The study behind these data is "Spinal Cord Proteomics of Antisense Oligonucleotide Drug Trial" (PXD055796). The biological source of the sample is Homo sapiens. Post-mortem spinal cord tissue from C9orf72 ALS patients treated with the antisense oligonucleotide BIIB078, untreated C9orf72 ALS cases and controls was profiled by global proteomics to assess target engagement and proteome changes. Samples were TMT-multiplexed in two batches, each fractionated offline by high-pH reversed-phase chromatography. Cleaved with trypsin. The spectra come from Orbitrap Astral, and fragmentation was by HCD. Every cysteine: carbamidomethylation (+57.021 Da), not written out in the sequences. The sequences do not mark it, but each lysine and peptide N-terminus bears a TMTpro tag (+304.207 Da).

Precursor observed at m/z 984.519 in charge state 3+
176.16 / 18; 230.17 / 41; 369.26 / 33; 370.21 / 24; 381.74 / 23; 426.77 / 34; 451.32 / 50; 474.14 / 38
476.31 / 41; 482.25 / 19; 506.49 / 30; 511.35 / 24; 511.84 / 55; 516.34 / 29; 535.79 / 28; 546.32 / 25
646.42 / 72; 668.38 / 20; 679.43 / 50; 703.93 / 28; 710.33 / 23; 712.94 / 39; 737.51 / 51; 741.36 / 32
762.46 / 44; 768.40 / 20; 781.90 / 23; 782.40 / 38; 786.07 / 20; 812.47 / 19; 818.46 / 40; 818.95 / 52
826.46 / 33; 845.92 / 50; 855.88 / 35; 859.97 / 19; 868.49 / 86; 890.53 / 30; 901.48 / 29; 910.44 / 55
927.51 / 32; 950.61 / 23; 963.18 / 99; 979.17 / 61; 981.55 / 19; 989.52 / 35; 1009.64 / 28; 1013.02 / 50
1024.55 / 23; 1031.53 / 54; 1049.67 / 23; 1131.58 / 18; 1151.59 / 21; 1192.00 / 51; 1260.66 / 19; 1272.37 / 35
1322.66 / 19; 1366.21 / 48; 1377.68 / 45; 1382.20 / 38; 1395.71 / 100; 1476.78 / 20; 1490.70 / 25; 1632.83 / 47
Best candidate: KDVVIQDDDVECTM[Oxidation]VEK
Estimated probability: 99%
Alternatives: none
Mods: oxidation on M14; Molecular formula: C107[13C]21H214N24[15N]6O43S2; Share of listed intensity explained: 35%; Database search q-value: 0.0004; Precursor neutral mass: 2950.535 Da
Ions assigned:
369.26,b(1)++
426.77,b(2)++
451.32,y(1)
474.14,int QDDD
476.31,b(3)++
646.42,b(6)++
679.43,y(3)
703.93,b(7)++
737.51,b(1)
762.46,y(4)-CH4SO
818.95,b(9)++
826.46,y(4)
859.97,b(10)-NH3++
868.49,b(10)++
927.51,y(5)
963.18,prec-CH4SO+++
1013.02,b(12)++